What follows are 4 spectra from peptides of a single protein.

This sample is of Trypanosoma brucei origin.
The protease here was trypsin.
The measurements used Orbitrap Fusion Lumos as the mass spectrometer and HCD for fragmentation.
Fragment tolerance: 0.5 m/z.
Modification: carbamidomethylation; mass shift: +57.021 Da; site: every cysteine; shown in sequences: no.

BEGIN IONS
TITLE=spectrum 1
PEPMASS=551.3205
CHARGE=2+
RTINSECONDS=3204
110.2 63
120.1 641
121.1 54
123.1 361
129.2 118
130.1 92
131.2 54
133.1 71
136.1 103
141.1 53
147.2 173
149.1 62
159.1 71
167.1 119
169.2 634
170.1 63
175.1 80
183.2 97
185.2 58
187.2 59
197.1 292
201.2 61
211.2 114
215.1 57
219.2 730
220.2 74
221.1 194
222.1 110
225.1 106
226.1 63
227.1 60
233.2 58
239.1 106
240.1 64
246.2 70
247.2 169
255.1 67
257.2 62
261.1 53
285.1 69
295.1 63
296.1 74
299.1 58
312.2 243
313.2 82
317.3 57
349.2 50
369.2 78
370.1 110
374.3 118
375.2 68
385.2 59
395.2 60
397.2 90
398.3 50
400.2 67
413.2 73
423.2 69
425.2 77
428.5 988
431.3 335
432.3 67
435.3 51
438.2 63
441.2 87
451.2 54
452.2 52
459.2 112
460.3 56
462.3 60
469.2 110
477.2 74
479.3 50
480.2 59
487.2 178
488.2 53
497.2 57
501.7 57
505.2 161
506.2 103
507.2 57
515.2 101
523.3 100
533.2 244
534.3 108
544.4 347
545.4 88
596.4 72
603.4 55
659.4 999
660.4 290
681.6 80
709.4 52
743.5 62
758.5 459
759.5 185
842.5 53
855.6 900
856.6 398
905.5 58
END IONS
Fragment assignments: [(659.4, "y7"), (428.5, "y9(2+)"), (855.6, "y9"), (219.2, "a2"), (120.1, "imm(F)"), (758.5, "y8"), (856.6, "y9 13C"), (544.4, "y6"), (431.3, "y5"), (660.4, "y7 13C"), (759.5, "y8 13C"), (147.2, "y1"), (247.2, "b2"), (129.2, "y1-18"), (374.3, "y4"), (545.4, "y6 13C"), (425.2, "b4-18"), (432.3, "y5 13C"), (317.3, "y3"), (842.5, "b9")]
Peptide candidates:
  VFPVDIGGGLK (confidence 0.99)

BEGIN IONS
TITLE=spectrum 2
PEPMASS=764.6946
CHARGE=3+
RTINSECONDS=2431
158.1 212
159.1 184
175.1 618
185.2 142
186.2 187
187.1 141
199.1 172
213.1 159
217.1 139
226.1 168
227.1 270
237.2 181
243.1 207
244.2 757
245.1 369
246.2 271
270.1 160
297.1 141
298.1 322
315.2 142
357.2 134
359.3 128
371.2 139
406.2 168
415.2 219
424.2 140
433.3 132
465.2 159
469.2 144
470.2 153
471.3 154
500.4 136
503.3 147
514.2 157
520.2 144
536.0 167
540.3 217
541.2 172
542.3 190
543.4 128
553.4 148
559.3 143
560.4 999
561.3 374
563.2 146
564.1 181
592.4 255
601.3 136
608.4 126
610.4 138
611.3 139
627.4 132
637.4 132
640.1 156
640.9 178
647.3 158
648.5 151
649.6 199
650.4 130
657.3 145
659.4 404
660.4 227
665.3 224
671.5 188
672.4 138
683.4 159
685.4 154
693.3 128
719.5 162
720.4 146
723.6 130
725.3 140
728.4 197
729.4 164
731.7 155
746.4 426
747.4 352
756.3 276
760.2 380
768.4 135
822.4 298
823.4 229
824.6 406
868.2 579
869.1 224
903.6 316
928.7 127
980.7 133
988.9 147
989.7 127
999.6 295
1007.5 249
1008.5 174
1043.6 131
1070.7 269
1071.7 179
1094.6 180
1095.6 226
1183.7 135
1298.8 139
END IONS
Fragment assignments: [(244.2, "y2"), (868.2, "y16(2+)"), (746.4, "a8"), (824.6, "y15(2+)"), (760.2, "y14(2+)"), (298.1, "b3-18"), (903.6, "y17(2+)"), (999.6, "y9"), (756.3, "b8-18"), (1070.7, "y10"), (592.4, "y11(2+)"), (540.3, "b6-18"), (542.3, "y5"), (671.5, "y6"), (1071.7, "y10 13C"), (647.3, "b13(2+)"), (731.7, "y13(2+)"), (471.3, "y4"), (470.2, "b5-17"), (469.2, "b5-18"), (217.1, "a2"), (1298.8, "y12"), (1183.7, "y11"), (357.2, "y3"), (928.7, "y8")]
Peptide candidates:
  EDAGNASEGYDLAAEKEANLPK (confidence 0.99)

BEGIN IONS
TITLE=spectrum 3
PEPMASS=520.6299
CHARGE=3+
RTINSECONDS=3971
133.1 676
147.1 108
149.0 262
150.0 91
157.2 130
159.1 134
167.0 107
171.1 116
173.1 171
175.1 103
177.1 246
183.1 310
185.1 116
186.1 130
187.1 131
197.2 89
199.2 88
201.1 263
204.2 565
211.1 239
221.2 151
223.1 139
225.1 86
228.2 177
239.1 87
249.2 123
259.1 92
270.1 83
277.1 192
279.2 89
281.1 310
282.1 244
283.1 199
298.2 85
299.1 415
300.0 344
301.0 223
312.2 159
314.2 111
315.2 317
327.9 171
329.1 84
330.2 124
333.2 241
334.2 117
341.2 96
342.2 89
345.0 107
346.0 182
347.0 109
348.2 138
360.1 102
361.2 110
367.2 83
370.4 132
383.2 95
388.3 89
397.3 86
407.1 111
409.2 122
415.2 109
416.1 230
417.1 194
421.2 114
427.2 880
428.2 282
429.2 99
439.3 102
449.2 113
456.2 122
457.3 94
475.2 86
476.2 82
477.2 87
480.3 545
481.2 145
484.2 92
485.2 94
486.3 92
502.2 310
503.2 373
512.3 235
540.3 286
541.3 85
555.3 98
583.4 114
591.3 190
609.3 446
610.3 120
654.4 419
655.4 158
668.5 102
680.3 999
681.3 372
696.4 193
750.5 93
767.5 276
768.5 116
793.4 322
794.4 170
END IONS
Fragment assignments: [(680.3, "y6"), (204.2, "y2"), (480.3, "y4"), (609.3, "y5"), (654.4, "b6"), (681.3, "y6 13C"), (793.4, "y7"), (767.5, "b7"), (333.2, "y3"), (591.3, "y5-18"), (228.2, "b2"), (794.4, "y7 13C"), (655.4, "b6 13C"), (481.2, "y4 13C"), (187.1, "y2-17"), (186.1, "y2-18"), (610.3, "y5 13C"), (768.5, "b7 13C"), (147.1, "y1"), (397.3, "y7(2+)")]
Peptide candidates:
  VKPLTDILAEFEGK (confidence 0.99)

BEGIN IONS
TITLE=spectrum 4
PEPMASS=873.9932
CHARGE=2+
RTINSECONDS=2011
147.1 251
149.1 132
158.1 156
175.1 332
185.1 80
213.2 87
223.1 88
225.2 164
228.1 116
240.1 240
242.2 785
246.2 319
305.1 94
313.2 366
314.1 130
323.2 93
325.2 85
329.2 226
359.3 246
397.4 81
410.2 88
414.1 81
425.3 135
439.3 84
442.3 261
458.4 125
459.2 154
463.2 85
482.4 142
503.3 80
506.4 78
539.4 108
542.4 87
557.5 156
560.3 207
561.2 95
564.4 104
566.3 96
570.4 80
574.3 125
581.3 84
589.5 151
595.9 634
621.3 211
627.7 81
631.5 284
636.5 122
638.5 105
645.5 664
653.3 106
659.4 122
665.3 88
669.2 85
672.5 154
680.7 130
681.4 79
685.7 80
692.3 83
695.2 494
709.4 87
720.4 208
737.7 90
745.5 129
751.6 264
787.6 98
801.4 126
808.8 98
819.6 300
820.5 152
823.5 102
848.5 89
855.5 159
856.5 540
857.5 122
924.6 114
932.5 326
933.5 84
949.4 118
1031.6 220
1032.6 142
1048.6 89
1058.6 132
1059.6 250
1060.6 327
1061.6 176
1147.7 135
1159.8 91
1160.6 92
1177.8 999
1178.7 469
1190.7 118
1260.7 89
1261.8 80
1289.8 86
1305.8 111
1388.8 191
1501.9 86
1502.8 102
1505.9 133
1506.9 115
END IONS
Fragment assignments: [(1177.8, "y11"), (242.2, "b2"), (645.5, "b12(2+)"), (595.9, "b11(2+)"), (695.2, "b13(2+)"), (1178.7, "y11 13C"), (313.2, "b3"), (246.2, "y2"), (442.3, "b4"), (147.1, "y1"), (359.3, "y3"), (1388.8, "b13"), (225.2, "b2-17"), (557.5, "y5"), (672.5, "y6"), (589.5, "y11(2+)"), (425.3, "b4-17"), (1505.9, "y14"), (1058.6, "b10-17"), (458.4, "y4"), (1190.7, "b11"), (1506.9, "y14 13C"), (924.6, "y8"), (1305.8, "y12"), (823.5, "b8"), (787.6, "y7"), (1160.6, "y11-17"), (542.4, "a5"), (1501.9, "b14"), (1289.8, "b12"), (570.4, "b5"), (503.3, "y9-18(2+)")]
Peptide candidates:
  LQAEKPGVHDDVVLVK (confidence 0.99)

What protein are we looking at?
2-oxoglutarate dehydrogenase subunit, putative (Tb11.47.0004, Q387A7).

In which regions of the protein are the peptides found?
VFPVDIGGGLK (155-165), VKPLTDILAEFEGK (296-309), EDAGNASEGYDLAAEKEANLPK (561-582), LQAEKPGVHDDVVLVK (897-912).

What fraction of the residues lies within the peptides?
63 of its 1008 residues (6%).